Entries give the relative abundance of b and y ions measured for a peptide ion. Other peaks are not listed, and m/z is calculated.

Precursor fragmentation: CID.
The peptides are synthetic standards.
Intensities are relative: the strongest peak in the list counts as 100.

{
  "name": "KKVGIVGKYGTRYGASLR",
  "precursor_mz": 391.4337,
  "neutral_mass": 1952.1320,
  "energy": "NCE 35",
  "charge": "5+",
  "mz_array": [119.427, 129.102, 138.434, 144.605, 175.119, 176.129, 178.636, 188.121, 207.147, 209.151, 223.640, 228.159, 252.150, 257.197, 263.689, 270.857, 288.203, 308.507, 325.211, 327.514, 333.682, 341.734, 344.218, 356.266, 375.235, 405.782, 411.733, 413.287, 424.567, 429.935, 443.574, 446.272, 476.597, 484.289, 503.294, 503.296, 514.291, 515.824, 526.371, 533.298, 566.321, 566.348, 572.299, 593.681, 625.440, 636.346, 644.398, 664.857, 666.357, 682.461, 714.391, 725.930, 799.444, 810.556, 822.458],
  "intensity_array": [1, 3, 1, 1, 2, 1, 1, 1, 1, 1, 1, 1, 1, 1, 1, 1, 4, 2, 1, 1, 1, 1, 1, 1, 6, 4, 1, 1, 7, 1, 39, 2, 100, 4, 1, 1, 4, 2, 1, 5, 4, 4, 31, 1, 1, 1, 1, 2, 1, 1, 1, 1, 1, 1, 1],
  "label": ["b3³⁺", "b2²⁺", "b4³⁺", "y2²⁺", "y1", "b5³⁺", "b3²⁺", "y3²⁺", "b4²⁺", "b6³⁺", "y4²⁺", "b7³⁺", "y5²⁺", "b2", "b5²⁺", "b8³⁺", "y2", "y8³⁺", "b9³⁺", "y9³⁺", "y6²⁺", "b7²⁺", "b10³⁺", "b3", "y3", "b8²⁺", "y7²⁺", "b4", "y11³⁺", "b12³⁺", "y12³⁺", "y4", "y13³⁺", "b13³⁺", "y5", "b14³⁺", "y14³⁺", "b10²⁺", "b5", "y15³⁺", "y16³⁺", "b11²⁺", "y10²⁺", "b17³⁺", "b6", "y11²⁺", "b12²⁺", "y12²⁺", "y6", "b7", "y13²⁺", "b13²⁺", "y15²⁺", "b8", "y7"]
}

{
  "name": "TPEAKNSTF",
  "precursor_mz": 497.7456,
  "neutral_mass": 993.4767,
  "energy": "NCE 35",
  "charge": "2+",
  "mz_array": [166.086, 199.108, 264.145, 267.134, 321.166, 328.150, 334.174, 354.166, 364.682, 399.187, 415.206, 447.222, 468.209, 527.282, 596.304, 641.325, 667.341, 728.357, 796.384, 829.405, 893.436],
  "intensity_array": [11, 10, 1, 6, 1, 7, 1, 1, 2, 6, 12, 100, 2, 3, 12, 2, 19, 7, 22, 14, 3],
  "label": ["y1", "b2", "b5²⁺", "y2", "b6²⁺", "b3", "y6²⁺", "y3", "b7²⁺", "b4", "b8²⁺", "y8²⁺", "y4", "b5", "y5", "b6", "y6", "b7", "y7", "b8", "y8"]
}

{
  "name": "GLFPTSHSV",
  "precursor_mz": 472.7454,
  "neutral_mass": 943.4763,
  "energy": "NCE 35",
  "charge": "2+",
  "mz_array": [171.113, 205.118, 215.108, 265.632, 314.158, 318.181, 342.177, 370.690, 387.693, 414.206, 415.234, 429.209, 444.235, 516.282, 530.257, 603.314, 627.310, 740.373, 774.378, 827.405],
  "intensity_array": [5, 1, 1, 1, 10, 34, 1, 1, 95, 1, 2, 1, 1, 1, 2, 1, 100, 1, 17, 1],
  "label": ["b2", "y2", "y4²⁺", "y5²⁺", "y6²⁺", "b3", "y3", "b7²⁺", "y7²⁺", "b8²⁺", "b4", "y4", "y8²⁺", "b5", "y5", "b6", "y6", "b7", "y7", "b8"]
}

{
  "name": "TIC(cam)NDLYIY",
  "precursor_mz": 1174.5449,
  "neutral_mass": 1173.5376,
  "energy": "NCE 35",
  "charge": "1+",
  "mz_array": [375.170, 458.229, 489.213, 571.313, 604.240, 686.340, 717.324, 800.383, 880.387, 960.413, 993.471],
  "intensity_array": [1, 4, 3, 3, 11, 1, 14, 3, 50, 10, 100],
  "label": ["b3", "y3", "b4", "y4", "b5", "y5", "b6", "y6", "b7", "y7", "b8"]
}

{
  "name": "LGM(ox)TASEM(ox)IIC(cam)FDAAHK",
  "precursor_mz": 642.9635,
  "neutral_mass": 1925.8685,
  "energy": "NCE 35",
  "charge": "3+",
  "mz_array": [271.140, 284.172, 318.148, 344.674, 355.209, 419.196, 424.690, 426.246, 481.232, 490.233, 537.774, 541.273, 577.265, 611.291, 675.813, 688.341, 706.308, 719.329, 754.847, 805.371, 848.372, 853.343, 878.889, 890.889, 907.400, 961.456, 966.427, 1074.540, 1079.511, 1221.575, 1239.542, 1350.618, 1386.610, 1437.650, 1572.674],
  "intensity_array": [3, 3, 8, 4, 9, 7, 9, 9, 11, 9, 8, 9, 5, 14, 8, 14, 3, 61, 50, 100, 37, 9, 28, 12, 58, 16, 11, 3, 4, 1, 1, 1, 1, 1, 1],
  "label": ["y5²⁺", "y2", "b3", "y6²⁺", "y3", "b4", "y7²⁺", "y4", "y8²⁺", "b5", "y9²⁺", "y5", "b6", "y10²⁺", "y11²⁺", "y6", "b7", "y12²⁺", "y13²⁺", "y14²⁺", "y7", "b8", "y15²⁺", "b16²⁺", "y16²⁺", "y8", "b9", "y9", "b10", "y10", "b11", "y11", "b12", "y12", "b14"]
}

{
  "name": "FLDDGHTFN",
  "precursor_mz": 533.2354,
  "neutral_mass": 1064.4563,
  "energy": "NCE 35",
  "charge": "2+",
  "mz_array": [261.160, 280.129, 288.132, 343.151, 376.187, 381.177, 403.159, 459.701, 467.209, 491.214, 518.236, 548.235, 575.257, 685.294, 690.284, 786.342, 805.311, 918.395, 933.410],
  "intensity_array": [24, 1, 1, 1, 8, 1, 3, 5, 8, 5, 3, 1, 5, 4, 11, 2, 100, 4, 8],
  "label": ["b2", "y2", "y5²⁺", "b6²⁺", "b3", "y3", "y7²⁺", "y8²⁺", "b8²⁺", "b4", "y4", "b5", "y5", "b6", "y6", "b7", "y7", "y8", "b8"]
}

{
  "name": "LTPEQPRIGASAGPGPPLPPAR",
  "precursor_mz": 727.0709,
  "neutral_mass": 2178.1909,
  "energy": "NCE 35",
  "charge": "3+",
  "mz_array": [215.139, 220.634, 246.156, 277.176, 312.192, 325.703, 343.209, 374.229, 402.740, 440.262, 441.234, 451.266, 468.269, 479.777, 496.780, 515.296, 532.298, 553.346, 558.812, 569.293, 575.814, 594.330, 611.333, 622.841, 639.844, 650.398, 666.346, 679.383, 688.370, 716.881, 747.451, 757.434, 765.407, 804.473, 805.960, 813.934, 822.447, 869.989, 870.476, 901.525, 919.002, 934.510, 935.531, 958.547, 967.528, 983.037, 992.552, 1003.047, 1029.584, 1033.561, 1063.589, 1116.616, 1150.621, 1221.659, 1244.675, 1278.680, 1357.759, 1375.733, 1432.754, 1513.860, 1739.944],
  "intensity_array": [2, 1, 1, 1, 1, 1, 1, 13, 1, 13, 4, 18, 1, 10, 1, 3, 1, 1, 2, 4, 2, 2, 5, 3, 11, 13, 2, 3, 5, 6, 11, 1, 2, 6, 24, 1, 1, 8, 24, 10, 4, 6, 3, 8, 3, 100, 2, 2, 1, 1, 1, 1, 1, 3, 1, 5, 1, 1, 1, 1, 1],
  "label": ["b2", "y4²⁺", "y2", "y5²⁺", "b3", "y6²⁺", "y3", "y7²⁺", "y8²⁺", "y4", "b4", "y9²⁺", "b8²⁺", "y10²⁺", "b9²⁺", "y11²⁺", "b10²⁺", "y5", "y12²⁺", "b5", "b11²⁺", "y13²⁺", "b12²⁺", "y14²⁺", "b13²⁺", "y6", "b6", "y15²⁺", "b14²⁺", "b15²⁺", "y7", "y16²⁺", "b16²⁺", "y8", "y17²⁺", "b17²⁺", "b7", "y18²⁺", "b18²⁺", "y9", "b19²⁺", "y19²⁺", "b8", "y10", "b20²⁺", "y20²⁺", "b9", "b21²⁺", "y11", "y21²⁺", "b10", "y12", "b11", "b12", "y14", "b13", "y15", "b14", "b15", "y16", "b18"]
}

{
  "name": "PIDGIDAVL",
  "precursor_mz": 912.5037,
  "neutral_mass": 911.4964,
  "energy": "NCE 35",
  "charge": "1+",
  "mz_array": [326.171, 383.193, 496.277, 530.318, 587.340, 611.304, 682.341, 702.367, 781.409, 815.451],
  "intensity_array": [5, 11, 21, 1, 1, 49, 24, 9, 100, 4],
  "label": ["b3", "b4", "b5", "y5", "y6", "b6", "b7", "y7", "b8", "y8"]
}

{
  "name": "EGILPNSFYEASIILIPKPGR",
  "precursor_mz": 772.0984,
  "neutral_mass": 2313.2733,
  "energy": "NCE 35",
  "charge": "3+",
  "mz_array": [229.148, 277.674, 300.155, 329.193, 334.216, 413.239, 447.300, 457.288, 503.842, 510.292, 547.358, 554.341, 582.877, 624.335, 647.398, 667.425, 711.367, 728.930, 780.509, 802.464, 845.980, 858.436, 893.593, 903.001, 951.528, 993.551, 1006.677, 1008.070, 1021.499, 1064.612, 1070.588, 1093.123, 1150.542, 1293.789, 1308.611, 1421.695, 1534.779, 1647.863],
  "intensity_array": [1, 1, 3, 1, 1, 2, 1, 1, 1, 1, 1, 2, 1, 1, 1, 1, 1, 3, 1, 3, 4, 1, 1, 3, 100, 1, 1, 15, 1, 1, 1, 1, 1, 1, 1, 1, 1, 1],
  "label": ["y4²⁺", "y5²⁺", "b3", "y3", "y6²⁺", "b4", "y8²⁺", "y4", "y9²⁺", "b5", "y10²⁺", "y5", "y11²⁺", "b6", "y12²⁺", "y6", "b7", "y13²⁺", "y7", "y14²⁺", "y15²⁺", "b8", "y8", "y16²⁺", "y17²⁺", "b18²⁺", "y9", "y18²⁺", "b9", "y19²⁺", "b20²⁺", "y20²⁺", "b10", "y12", "b12", "b13", "b14", "b15"]
}

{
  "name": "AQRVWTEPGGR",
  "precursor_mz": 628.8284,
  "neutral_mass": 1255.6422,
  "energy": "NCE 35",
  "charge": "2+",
  "mz_array": [175.119, 200.103, 232.140, 258.132, 289.162, 321.180, 356.204, 386.215, 436.225, 451.230, 455.272, 484.751, 513.262, 515.257, 529.281, 541.773, 593.310, 616.305, 641.352, 742.399, 802.384, 871.442, 901.453, 968.495, 1025.516, 1057.554, 1082.538],
  "intensity_array": [1, 2, 1, 1, 1, 1, 7, 86, 1, 1, 3, 1, 1, 4, 4, 1, 3, 10, 3, 5, 19, 100, 19, 1, 2, 1, 6],
  "label": ["y1", "b2", "y2", "y5²⁺", "y3", "b5²⁺", "b3", "y4", "b7²⁺", "y8²⁺", "b4", "b8²⁺", "b9²⁺", "y5", "y9²⁺", "b10²⁺", "y10²⁺", "y6", "b5", "b6", "y7", "b7", "y8", "b8", "b9", "y9", "b10"]
}

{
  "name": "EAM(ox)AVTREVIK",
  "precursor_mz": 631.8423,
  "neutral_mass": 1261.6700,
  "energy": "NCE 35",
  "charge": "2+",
  "mz_array": [201.087, 260.197, 348.122, 359.265, 373.232, 388.192, 419.159, 422.766, 452.713, 458.285, 488.308, 502.247, 518.228, 531.802, 558.790, 567.321, 619.276, 644.409, 745.457, 775.377, 844.525, 904.419, 915.562, 1003.488, 1062.598, 1116.572, 1133.635],
  "intensity_array": [2, 33, 8, 18, 5, 4, 8, 3, 10, 14, 24, 11, 8, 41, 8, 84, 2, 12, 58, 8, 26, 39, 27, 96, 3, 100, 3],
  "label": ["b2", "y2", "b3", "y3", "y6²⁺", "b7²⁺", "b4", "y7²⁺", "b8²⁺", "y8²⁺", "y4", "b9²⁺", "b5", "y9²⁺", "b10²⁺", "y10²⁺", "b6", "y5", "y6", "b7", "y7", "b8", "y8", "b9", "y9", "b10", "y10"]
}